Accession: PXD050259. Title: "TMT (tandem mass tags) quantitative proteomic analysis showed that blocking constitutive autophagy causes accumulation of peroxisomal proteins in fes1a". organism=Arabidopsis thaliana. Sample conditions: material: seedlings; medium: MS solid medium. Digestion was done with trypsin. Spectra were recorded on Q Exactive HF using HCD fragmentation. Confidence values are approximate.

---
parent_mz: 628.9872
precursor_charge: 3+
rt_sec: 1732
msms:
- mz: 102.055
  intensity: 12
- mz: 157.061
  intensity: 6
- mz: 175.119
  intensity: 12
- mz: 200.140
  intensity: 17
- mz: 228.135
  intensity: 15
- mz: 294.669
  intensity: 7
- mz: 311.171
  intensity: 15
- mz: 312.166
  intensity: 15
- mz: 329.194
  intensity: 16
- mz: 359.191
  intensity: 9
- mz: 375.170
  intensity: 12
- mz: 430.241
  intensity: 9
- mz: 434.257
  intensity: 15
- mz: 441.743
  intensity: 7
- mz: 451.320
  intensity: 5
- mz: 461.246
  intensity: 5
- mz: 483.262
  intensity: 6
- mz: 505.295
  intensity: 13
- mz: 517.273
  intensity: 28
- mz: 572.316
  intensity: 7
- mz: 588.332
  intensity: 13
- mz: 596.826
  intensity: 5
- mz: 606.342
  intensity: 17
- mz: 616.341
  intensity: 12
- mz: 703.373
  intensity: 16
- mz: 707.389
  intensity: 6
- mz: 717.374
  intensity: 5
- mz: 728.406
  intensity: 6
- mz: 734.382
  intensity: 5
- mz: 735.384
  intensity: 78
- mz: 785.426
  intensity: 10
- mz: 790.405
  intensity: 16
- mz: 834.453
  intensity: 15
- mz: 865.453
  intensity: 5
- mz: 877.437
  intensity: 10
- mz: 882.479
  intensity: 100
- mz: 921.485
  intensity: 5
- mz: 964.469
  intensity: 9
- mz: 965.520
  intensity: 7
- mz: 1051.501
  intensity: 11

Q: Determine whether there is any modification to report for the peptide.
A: Yes, this peptide has a TMTpro tag on the N-terminus.

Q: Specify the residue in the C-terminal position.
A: Arginine, symbol R.

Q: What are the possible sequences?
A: (+304.21)-EATEVSSSSSVSTPGR
Probability correct: 99%

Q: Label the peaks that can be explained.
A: 175.119 y1, 329.194 y3, 430.241 y4, 517.273 y5, 616.341 y6, 703.373 y7, 790.405 y8, 877.437 y9, 964.469 y10, 1051.501 y11, 434.257 b1, 505.295 b2, 606.342 b3, 735.384 b4, 834.453 b5, 921.485 b6, 312.166 y3-NH3, 588.332 b3-H2O, 717.374 b4-H2O, 707.389 a4, 102.055 Imm-E

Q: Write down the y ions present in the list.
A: y1, y3, y4, y5, y6, y7, y8, y9, y10 and y11.